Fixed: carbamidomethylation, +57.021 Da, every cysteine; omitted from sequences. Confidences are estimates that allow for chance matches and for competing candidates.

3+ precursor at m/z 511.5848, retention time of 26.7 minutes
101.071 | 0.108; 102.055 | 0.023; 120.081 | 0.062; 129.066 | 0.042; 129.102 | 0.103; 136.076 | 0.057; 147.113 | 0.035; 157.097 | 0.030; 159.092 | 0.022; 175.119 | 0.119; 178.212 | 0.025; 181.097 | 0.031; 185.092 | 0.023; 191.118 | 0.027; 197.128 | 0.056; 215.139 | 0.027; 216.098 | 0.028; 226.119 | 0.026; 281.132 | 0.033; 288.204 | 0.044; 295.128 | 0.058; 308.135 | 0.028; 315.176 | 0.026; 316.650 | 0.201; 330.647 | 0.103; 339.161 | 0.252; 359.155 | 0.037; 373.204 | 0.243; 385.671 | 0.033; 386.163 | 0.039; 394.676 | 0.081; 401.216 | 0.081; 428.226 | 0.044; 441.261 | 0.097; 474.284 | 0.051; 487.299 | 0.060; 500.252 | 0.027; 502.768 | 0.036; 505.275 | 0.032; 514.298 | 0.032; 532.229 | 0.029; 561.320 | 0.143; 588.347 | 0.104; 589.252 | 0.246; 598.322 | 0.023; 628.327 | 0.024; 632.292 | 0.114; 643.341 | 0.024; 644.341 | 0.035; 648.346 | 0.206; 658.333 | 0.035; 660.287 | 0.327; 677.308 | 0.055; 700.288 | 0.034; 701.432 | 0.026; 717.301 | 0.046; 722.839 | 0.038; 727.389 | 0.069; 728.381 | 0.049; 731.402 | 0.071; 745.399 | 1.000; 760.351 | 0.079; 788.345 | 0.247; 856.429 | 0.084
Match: ASRCGGAQPSSWLR [almost certain]
Chemical formula: C63H101N23O20S
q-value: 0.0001
Peaks accounted for: 175.12 (y1), 288.20 (y2), 474.28 (y3), 561.32 (y4), 648.35 (y5), 745.40 (y6), 373.20 (y6++), 315.18 (b3), 532.23 (b5), 589.25 (b6), 295.13 (b6++), 660.29 (b7), 330.65 (b7++), 788.35 (b8), 394.68 (b8++), 727.39 (y6-H2O), 728.38 (y6-NH3), 856.43 (y7-NH3), 428.23 (y7-H2O++), 722.84 (y13-NH3++), 385.67 (b8-H2O++), 386.16 (b8-NH3++), 632.29 (a7), 760.35 (a8), 129.07 (int GA), 157.10 (int PS-CO), 185.09 (int PS), 226.12 (int QP), 101.07 (Imm-Q), 159.09 (Imm-W)

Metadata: Recorded for this sample: run type: standard; material: synthetic tryptic peptide pool. Acquired on Orbitrap Fusion ETD with HCD. The peptides are synthetic standards.